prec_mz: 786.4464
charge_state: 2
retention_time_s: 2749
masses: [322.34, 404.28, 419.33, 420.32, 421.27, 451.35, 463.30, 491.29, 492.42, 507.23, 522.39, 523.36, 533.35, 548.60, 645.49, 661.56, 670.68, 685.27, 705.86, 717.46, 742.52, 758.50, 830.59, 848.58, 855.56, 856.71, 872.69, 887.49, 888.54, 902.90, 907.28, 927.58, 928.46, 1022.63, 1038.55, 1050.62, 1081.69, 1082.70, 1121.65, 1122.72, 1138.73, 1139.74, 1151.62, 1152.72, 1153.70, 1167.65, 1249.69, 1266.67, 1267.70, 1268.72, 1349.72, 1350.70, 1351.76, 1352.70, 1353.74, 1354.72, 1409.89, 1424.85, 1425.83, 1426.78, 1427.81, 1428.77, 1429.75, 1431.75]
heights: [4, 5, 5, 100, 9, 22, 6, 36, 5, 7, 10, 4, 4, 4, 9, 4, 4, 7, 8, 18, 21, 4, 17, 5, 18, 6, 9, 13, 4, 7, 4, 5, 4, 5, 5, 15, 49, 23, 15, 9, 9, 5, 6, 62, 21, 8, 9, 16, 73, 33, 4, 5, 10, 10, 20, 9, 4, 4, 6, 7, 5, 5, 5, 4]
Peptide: [+304.2054]-DAPELGYAK[+304.2054] (very high)
Formula: C57[13C]14H114N16[15N]2O21 | Mass error: -2.2 ppm | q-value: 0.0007 | Source protein: Nuclear protein localization protein 4 homolog (Nploc4, Q9ES54) | Position in protein: 405-413 | Neutral mass: 1570.878 Da
Peak labels: 420.32 is b1+; 421.27 is b1+ isotope; 451.35 is y1+; 463.30 is a2+; 491.29 is b2+; 492.42 is b2+ isotope; 522.39 is y2+; 523.36 is y2+ isotope; 717.46 is b4+; 742.52 is y4+; 830.59 is b5+; 855.56 is y5+; 856.71 is y5+ isotope; 887.49 is b6+; 888.54 is b6+ isotope; 1022.63 is a7+; 1050.62 is b7+; 1081.69 is y7+; 1082.70 is y7+ isotope; 1121.65 is b8+; 1122.72 is b8+ isotope; 1152.72 is y8+; 1153.70 is y8+ isotope

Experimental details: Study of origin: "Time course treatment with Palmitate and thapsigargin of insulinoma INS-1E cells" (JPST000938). Sampled organism(s): Rattus rattus. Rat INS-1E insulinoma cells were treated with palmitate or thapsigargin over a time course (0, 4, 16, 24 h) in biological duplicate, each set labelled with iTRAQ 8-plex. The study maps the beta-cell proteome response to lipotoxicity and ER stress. Sample conditions: material: INS-1E insulinoma cells; strain: INS-1E. Proteins were cut into peptides with trypsin. Setup: LTQ Orbitrap Velos, CID. Fragment masses are of low resolution, good to about 0.5 m/z.